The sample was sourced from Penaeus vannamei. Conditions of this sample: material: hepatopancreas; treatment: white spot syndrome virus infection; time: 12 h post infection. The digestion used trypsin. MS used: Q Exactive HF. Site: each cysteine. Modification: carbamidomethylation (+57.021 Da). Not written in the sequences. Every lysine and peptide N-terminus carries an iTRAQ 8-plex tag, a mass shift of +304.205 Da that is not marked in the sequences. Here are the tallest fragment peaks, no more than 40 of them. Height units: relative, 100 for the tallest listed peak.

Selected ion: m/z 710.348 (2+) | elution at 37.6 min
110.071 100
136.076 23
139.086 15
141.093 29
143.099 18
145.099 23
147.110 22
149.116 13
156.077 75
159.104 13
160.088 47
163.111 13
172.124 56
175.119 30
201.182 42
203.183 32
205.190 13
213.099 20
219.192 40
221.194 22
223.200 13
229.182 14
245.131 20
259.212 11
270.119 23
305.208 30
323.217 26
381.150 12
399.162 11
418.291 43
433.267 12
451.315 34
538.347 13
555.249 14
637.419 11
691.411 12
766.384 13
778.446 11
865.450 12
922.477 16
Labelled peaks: y1 +H = 156.077, y2 +G = 213.099, y3 +G = 270.119, y4 +E = 399.162, y6 +GV = 555.249, b1 +I = 418.291, b4 +GCM = 766.384, b5 +V = 865.450, b6 +G = 922.477, y4-H2O = 381.150, H immonium = 110.071
Plausible peptides:
  IGCMVGVEGGH - secure, 99%
Modified residues: only the fixed ones; Molecular formula: C52[13C]7H98N17[15N]O18S2; Matched intensity: 34%; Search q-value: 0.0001; Neutral mass: 1418.681 Da; Peptide ends: one end was not made by the enzyme